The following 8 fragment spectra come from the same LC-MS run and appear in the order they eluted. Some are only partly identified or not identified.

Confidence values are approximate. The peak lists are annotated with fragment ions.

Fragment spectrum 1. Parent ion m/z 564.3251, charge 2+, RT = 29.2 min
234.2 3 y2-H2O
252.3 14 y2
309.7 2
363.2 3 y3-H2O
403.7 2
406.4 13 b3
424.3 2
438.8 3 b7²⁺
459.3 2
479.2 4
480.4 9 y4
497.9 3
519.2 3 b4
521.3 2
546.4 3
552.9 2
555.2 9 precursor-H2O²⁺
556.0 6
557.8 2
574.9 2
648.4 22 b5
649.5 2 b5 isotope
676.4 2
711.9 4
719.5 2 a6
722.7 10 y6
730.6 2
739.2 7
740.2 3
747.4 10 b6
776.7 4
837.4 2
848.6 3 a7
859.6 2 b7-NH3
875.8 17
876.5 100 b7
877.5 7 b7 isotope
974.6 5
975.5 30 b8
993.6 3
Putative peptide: R[Label:13C(6)]QDLEVEVK[Label:13C(6)]
Reliability: high
Elemental formula: C35[13C]12H82N14O17; Error: -2.5 ppm; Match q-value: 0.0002; Protein match: Extended synaptotagmin-2 (Esyt2, Q3TZZ7)

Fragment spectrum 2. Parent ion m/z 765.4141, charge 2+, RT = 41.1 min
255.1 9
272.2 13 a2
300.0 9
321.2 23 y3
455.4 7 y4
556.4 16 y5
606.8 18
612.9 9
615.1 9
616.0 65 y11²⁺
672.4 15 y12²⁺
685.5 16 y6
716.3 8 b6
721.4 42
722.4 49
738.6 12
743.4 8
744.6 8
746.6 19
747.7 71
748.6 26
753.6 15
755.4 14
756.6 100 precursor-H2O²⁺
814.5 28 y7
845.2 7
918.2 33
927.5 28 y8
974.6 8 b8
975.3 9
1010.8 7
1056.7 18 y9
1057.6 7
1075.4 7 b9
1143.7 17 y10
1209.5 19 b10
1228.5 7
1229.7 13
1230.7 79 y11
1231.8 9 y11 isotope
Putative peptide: WLSSEIEETK[Label:13C(6)]PAK[Label:13C(6)]
Reliability: high
Elemental formula: C56[13C]12H108N16O23; Error: -2.6 ppm; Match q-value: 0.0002; Protein match: NADH dehydrogenase [ubiquinone] 1 alpha subcomplex subunit 9, mitochondrial (Ndufa9, Q9DC69)

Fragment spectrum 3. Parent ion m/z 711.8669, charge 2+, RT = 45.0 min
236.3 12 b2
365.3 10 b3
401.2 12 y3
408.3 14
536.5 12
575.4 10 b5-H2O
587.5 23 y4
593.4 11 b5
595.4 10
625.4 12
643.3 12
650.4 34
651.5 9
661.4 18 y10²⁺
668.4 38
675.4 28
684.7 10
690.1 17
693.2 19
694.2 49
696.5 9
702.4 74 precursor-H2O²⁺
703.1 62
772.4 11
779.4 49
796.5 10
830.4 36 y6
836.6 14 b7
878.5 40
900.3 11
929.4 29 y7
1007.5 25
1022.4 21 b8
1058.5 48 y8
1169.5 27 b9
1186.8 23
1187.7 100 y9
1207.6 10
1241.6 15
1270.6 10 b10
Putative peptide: TK[Label:13C(6)]EEVNEWFTK[Label:13C(6)]
Reliability: high
Elemental formula: C52[13C]12H95N15O21; Error: -2.6 ppm; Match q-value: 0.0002

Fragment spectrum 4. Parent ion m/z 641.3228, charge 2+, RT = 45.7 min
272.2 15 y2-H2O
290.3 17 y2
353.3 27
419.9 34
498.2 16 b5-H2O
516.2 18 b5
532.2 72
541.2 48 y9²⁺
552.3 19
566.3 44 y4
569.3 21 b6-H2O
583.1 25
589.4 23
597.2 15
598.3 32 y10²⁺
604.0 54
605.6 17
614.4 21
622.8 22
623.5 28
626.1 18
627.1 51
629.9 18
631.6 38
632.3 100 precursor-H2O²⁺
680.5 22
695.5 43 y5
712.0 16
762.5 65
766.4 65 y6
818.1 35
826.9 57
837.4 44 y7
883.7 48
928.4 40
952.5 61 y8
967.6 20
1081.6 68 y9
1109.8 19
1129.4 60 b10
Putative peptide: SLEDAAEYIHK[Label:13C(6)]
Reliability: high
Elemental formula: C50[13C]6H86N14O20; Error: -2.6 ppm; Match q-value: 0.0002; Protein match: Ankycorbin (Rai14, Q9EP71)

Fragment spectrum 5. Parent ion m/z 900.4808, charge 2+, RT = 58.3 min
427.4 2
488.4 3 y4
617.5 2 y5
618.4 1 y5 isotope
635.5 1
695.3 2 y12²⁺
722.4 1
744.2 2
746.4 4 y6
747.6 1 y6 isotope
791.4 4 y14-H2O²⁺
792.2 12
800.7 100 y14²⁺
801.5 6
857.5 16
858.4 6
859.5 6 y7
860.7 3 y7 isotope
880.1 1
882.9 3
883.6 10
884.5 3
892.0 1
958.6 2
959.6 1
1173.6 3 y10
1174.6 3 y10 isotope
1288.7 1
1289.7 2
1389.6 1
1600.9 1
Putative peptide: TVPLTDNTVIEEHLGR[Label:13C(6)]
Reliability: high
Elemental formula: C71[13C]6H128N22O27; Error: -2.8 ppm; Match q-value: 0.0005

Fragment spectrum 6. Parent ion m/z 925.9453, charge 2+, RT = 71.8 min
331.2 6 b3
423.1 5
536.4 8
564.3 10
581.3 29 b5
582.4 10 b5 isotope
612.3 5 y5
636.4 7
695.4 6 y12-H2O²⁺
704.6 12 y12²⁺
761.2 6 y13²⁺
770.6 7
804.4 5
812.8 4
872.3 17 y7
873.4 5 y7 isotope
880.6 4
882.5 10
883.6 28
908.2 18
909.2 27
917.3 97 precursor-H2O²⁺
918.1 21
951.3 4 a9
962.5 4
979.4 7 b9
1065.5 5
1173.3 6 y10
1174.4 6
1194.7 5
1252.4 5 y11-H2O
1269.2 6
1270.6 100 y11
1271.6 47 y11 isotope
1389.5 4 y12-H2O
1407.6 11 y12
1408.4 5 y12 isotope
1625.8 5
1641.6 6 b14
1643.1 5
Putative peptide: C[Carbamidomethyl]GILHPGEDFLC[Carbamidomethyl]LEGK[Label:13C(6)]
Reliability: low
Could also be: C[Carbamidomethyl]GIIHPGEDFLC[Carbamidomethyl]LEGK[Label:13C(6)] (very low)
I/L variants: identical fragment masses.

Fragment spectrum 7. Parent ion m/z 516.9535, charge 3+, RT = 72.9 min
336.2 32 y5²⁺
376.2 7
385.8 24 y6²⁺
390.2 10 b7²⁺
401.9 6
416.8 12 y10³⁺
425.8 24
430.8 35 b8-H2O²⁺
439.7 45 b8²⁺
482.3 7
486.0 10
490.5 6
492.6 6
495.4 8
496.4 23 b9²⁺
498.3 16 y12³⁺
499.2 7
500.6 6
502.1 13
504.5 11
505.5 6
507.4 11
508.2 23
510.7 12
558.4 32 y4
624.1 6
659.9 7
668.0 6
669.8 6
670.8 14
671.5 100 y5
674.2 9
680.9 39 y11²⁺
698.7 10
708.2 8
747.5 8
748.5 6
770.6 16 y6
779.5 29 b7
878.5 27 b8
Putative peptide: GMLR[Label:13C(6)]EDAVLEYLK[Label:13C(6)]
Reliability: high
Elemental formula: C56[13C]12H113N17O21S; Error: -2.2 ppm; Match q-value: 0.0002; Protein match: Moesin (Msn, P26041)

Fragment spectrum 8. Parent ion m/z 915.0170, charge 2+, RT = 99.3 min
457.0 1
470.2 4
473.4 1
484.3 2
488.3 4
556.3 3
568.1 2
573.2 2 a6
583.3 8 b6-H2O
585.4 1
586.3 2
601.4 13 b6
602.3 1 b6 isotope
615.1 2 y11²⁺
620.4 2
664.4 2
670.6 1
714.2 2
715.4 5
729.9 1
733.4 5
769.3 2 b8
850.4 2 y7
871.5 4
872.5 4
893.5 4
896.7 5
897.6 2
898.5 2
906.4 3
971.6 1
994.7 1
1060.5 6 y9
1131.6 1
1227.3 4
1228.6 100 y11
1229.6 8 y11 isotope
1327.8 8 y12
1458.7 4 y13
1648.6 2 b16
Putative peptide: LSGIMVPAPIQDLEALR[Label:13C(6)]
Reliability: fairly high
Elemental formula: C75[13C]6H139N21O24S; Error: -1.6 ppm; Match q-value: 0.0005; Protein match: Ataxin-10 (Atxn10, P28658)

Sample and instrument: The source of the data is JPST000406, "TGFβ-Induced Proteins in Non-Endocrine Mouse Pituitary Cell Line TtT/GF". Organism: Mus musculus. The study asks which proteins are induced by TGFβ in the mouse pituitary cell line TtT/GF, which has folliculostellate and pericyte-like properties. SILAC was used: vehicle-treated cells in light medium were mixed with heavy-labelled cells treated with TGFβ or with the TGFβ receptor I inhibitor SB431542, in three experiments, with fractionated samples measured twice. The peptides result from digestion with trypsin. The measurements were made on LTQ Orbitrap. Fragments were measured at unit resolution, so match them within 0.5 m/z.